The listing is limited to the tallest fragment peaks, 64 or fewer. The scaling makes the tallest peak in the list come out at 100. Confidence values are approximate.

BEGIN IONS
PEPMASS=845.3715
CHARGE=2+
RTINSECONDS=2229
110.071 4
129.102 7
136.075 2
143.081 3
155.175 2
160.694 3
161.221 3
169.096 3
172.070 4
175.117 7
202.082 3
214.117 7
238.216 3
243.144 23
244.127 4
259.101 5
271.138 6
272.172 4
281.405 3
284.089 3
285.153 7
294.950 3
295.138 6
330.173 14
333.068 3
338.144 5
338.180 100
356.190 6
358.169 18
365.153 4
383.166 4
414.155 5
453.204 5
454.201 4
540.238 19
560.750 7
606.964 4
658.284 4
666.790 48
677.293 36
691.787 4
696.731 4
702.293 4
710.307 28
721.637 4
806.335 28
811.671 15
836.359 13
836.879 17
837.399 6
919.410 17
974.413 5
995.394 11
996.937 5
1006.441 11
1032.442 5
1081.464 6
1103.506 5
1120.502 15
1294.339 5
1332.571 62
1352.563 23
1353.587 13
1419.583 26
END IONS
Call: GGGVSPDNSIEHSDYR
Match probability: 0.99
Modifications: none
Calculated monoisotopic mass: 1688.7390 Da
Precursor error: -6.3 ppm
Backbone bonds with an ion: 12 of 15
Source protein: Pre-B-cell leukemia transcription factor 2 (PBX2, P40425)
Organism: Homo sapiens
Observed mass: 1688.728 Da
Order taken from the database: P6-D7
Peak identities: 338.180 -> y2; 1332.571 -> y11; 666.790 -> y11++; 677.293 -> y5; 710.307 -> y12++; 806.335 -> y6; 1419.583 -> y12; 243.144 -> a4; 1352.563 -> b14; 540.238 -> y4; 358.169 -> b5; 919.410 -> y7; 1120.502 -> y9; 330.173 -> a5; 836.359 -> precursor-H2O++; 1006.441 -> y8; 560.750 -> y9++; 214.117 -> int GGV; 175.117 -> y1; 271.138 -> b4; 453.204 -> y3; 414.155 -> int SPDN; 244.127 -> int GVS; 658.284 -> y11-NH3++; 110.071 -> imm(H); 172.070 -> b3; 202.082 -> int NS; 136.075 -> imm(Y)

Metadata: The sample under study is from Homo sapiens. Precursor fragmentation: HCD.